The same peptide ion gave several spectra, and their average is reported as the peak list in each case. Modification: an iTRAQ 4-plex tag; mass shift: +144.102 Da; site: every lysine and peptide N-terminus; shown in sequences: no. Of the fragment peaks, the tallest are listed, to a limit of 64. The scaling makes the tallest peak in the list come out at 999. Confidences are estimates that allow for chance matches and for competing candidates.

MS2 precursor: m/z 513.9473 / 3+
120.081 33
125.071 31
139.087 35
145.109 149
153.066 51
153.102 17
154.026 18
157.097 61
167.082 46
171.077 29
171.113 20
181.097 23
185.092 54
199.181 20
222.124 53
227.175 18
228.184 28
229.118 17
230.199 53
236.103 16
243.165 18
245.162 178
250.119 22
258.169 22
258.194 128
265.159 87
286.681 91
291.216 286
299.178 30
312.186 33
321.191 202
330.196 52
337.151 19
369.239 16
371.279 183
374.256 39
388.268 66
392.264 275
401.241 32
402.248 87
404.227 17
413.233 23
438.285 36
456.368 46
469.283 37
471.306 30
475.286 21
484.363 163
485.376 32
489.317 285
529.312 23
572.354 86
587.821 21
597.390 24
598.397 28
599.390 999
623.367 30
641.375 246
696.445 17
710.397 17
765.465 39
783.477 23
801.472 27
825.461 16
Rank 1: LLLDPSST(+79.97)PTK, 95%
Modifications: phosphorylation on T8 | Calculated monoisotopic mass: 1538.8201 Da | Intensity explained: 68% | Organism: Mus musculus | Order not shown by the fragments: S7-T8
Assigned peaks: 291.216 (y1), 392.264 (y2), 489.317 (y3), 245.162 (y3^2), 258.194 (b1), 371.279 (b2), 484.363 (b3), 599.390 (b4), 696.445 (b5), 783.477 (b6), 374.256 (y2-H2O), 471.306 (y3-H2O), 572.354 (y4-H3PO4), 286.681 (y4-H3PO4^2), 330.196 (y5-H3PO4^2), 765.465 (b6-H2O), 230.199 (a1), 456.368 (a3), 157.097 (internal PS-CO), 167.082 (internal PS-H2O), 185.092 (internal PS), 199.181 (internal LL-CO), 227.175 (internal LL), 229.118 (internal LD), 145.109 (cleaved tag)

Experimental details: The sample was taken from Mus musculus. The fragmentation method was HCD.